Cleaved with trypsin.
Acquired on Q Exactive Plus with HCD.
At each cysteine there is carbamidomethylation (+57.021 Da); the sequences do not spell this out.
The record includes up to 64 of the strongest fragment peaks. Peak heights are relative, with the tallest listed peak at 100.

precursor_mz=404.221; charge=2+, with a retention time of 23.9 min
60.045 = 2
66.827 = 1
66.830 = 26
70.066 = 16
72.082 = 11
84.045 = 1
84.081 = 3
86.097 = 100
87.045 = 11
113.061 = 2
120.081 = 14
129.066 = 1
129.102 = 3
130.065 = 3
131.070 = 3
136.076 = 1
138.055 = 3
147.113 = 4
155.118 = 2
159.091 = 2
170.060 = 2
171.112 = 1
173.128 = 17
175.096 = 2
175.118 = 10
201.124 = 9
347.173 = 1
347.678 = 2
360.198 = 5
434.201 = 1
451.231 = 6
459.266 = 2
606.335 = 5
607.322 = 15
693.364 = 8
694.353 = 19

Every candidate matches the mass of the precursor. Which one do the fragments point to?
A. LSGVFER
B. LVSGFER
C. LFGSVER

A. Series b and y, matched ions: 6 for A, 4 for B and 3 for C.

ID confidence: 90%
Peak labels: [(60.045, "imm. S"), (72.082, "imm. V"), (84.045, "imm. E-H2O"), (86.097, "imm. L/I"), (120.081, "imm. F"), (173.128, "a2"), (175.118, "y1"), (201.124, "b2"), (347.678, "y6++"), (434.201, "y3-NH3"), (451.231, "y3"), (607.322, "y5"), (694.353, "y6")]